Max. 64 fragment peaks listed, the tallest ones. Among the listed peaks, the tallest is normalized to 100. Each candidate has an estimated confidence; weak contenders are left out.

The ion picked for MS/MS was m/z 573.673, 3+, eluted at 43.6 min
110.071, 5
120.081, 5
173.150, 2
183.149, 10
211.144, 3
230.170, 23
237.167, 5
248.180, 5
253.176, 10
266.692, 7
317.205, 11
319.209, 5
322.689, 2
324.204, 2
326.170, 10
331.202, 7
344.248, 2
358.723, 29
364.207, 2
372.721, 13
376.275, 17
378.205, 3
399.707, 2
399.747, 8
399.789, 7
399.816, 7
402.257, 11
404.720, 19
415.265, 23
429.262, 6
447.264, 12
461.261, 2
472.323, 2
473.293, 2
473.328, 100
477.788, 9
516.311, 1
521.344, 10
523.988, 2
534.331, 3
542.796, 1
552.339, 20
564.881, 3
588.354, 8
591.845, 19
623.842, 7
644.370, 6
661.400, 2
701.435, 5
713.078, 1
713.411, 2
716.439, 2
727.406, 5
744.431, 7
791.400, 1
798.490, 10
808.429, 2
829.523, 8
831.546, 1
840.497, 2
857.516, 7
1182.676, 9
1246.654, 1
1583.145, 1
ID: [+229.1629]-RFQM[+15.9949]IPLDPK[+229.1629]
Assignment confidence: 0.99
PTMs: a TMT 6/10/11-plex tag on the N-terminus, oxidation on M4 and a TMT 6/10/11-plex tag on K10 | Elemental formula: C73[13C]8H133N17[15N]2O19S | Intensity explained: 53% | Backbone bonds with an ion: 7 of 9 | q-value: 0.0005 | From protein: Thrombospondin-1 (Thbs1, A0A0G2JV24) | Location: 960-969 | Order not fixed by the main ion series: R1-Q3
Explained peaks:
y2	473.33
tag ion	230.17
precursor-CH4SO+++	552.34
b4++	404.72
y1	376.28
internal PLD	326.17
y5	798.49
b8-CH4SO	1182.68
y3	588.35
y5++	399.75
b5-CH4SO	857.52
b8++	623.84
b3++	331.20
b4-CH4SO	744.43
b3-NH3	644.37
imm. F	120.08
y4	701.44
y2++	237.17
b5++	461.26
b3	661.40
b3-NH3++	322.69
b4	808.43
b4-NH3	791.40
b2-NH3	516.31

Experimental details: Taxonomy: Rattus norvegicus. The protease used was trypsin. Fragmentation: HCD; instrument: Q Exactive.